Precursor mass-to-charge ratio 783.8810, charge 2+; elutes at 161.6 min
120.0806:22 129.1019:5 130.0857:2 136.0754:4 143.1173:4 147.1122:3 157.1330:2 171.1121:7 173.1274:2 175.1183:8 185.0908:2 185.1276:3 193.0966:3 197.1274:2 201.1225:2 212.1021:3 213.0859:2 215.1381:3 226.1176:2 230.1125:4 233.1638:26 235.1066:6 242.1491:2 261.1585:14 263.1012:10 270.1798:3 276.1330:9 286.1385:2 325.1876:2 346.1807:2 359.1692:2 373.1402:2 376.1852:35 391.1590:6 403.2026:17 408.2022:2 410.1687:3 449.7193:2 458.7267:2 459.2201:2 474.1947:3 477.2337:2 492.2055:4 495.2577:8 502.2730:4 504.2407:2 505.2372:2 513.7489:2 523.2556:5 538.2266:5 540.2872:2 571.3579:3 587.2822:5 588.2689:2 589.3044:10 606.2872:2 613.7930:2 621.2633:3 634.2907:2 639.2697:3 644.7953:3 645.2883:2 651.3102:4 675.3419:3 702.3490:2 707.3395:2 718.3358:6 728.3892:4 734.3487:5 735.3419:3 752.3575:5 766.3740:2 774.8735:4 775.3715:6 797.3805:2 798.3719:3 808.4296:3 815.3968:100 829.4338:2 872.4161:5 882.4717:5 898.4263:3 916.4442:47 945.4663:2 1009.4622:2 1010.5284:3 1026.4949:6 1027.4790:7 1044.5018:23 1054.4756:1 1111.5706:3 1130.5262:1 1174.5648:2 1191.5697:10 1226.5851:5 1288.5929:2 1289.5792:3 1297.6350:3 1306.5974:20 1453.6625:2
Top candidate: IFDFQTPESVGGNR
Probability correct: 99%
Mods: none
Formula: C69H103N19O23
Monoisotopic mass: 1565.7474 Da
Mass error: +0.0 ppm
Intensity explained: 77%
Backbone bonds with an ion: 11 of 13
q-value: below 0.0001
Stretches of unproven order: P7-E8, G12-N13
Peak annotations: 175.1183 [y1]; 346.1807 [y3]; 403.2026 [y4]; 502.2730 [y5]; 589.3044 [y6]; 815.3968 [y8]; 408.2022 [y8++]; 916.4442 [y9]; 458.7267 [y9++]; 1044.5018 [y10]; 1191.5697 [y11]; 1306.5974 [y12]; 1453.6625 [y13]; 261.1585 [b2]; 376.1852 [b3]; 523.2556 [b4]; 651.3102 [b5]; 752.3575 [b6]; 797.3805 [y8-H2O]; 798.3719 [y8-NH3]; 898.4263 [y9-H2O]; 449.7193 [y9-H2O++]; 1026.4949 [y10-H2O]; 1027.4790 [y10-NH3]; 513.7489 [y10-H2O++]; 587.2822 [y11-H2O++]; 1288.5929 [y12-H2O]; 1289.5792 [y12-NH3]; 644.7953 [y12-H2O++]; 645.2883 [y12-NH3++]; 505.2372 [b4-H2O]; 634.2907 [b5-NH3]; 734.3487 [b6-H2O]; 233.1638 [a2]; 495.2577 [a4]; 774.8735 [precursor-H2O++]; 775.3715 [precursor-NH3++]; 212.1021 [int QT-H2O]; 230.1125 [int QT]; 235.1066 [int FD-CO]; 263.1012 [int FD]; 276.1330 [int FQ]; 391.1590 [int DFQ]; 410.1687 [int FDF]; 492.2055 [int DFQT]; 538.2266 [int FDFQ]; 120.0806 [immonium F]

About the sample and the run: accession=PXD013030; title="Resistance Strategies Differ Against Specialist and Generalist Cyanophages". Sample conditions: organism: Synechococcus; treatment: cyanophage infection. The proteins underwent trypsin digestion. Fragmentation by HCD; spectra measured on Q Exactive.